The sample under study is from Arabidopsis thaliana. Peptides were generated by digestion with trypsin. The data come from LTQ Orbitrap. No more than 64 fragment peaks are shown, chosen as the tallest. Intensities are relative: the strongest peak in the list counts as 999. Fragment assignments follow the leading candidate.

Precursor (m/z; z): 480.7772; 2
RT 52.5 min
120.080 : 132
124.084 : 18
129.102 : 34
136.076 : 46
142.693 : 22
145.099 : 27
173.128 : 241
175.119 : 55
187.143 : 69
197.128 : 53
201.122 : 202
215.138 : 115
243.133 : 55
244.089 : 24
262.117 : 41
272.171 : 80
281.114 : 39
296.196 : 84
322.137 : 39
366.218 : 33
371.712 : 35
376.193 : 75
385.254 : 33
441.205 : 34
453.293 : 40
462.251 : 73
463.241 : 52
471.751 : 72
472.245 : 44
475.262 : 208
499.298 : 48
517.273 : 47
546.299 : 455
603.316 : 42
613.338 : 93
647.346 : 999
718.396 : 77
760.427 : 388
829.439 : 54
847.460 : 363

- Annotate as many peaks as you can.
  175.119 (y(1)+ +R); 376.193 (y(3)+ +NS); 475.262 (y(4)+ +V); 546.299 (y(5)+ +A); 647.346 (y(6)+ +T); 760.427 (y(7)+ +I); 847.460 (y(8)+ +S); 201.122 (b(2)+ +LS); 371.712 (y(7)-H2O++); 296.196 (b(3)-H2O+); 173.128 (a(2)+); 187.143 (IT-CO internal); 197.128 (IT-H2O internal); 215.138 (IT internal)

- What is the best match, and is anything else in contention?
  LSITAVNSR
Confidence: almost certain, 99%
Could also be: none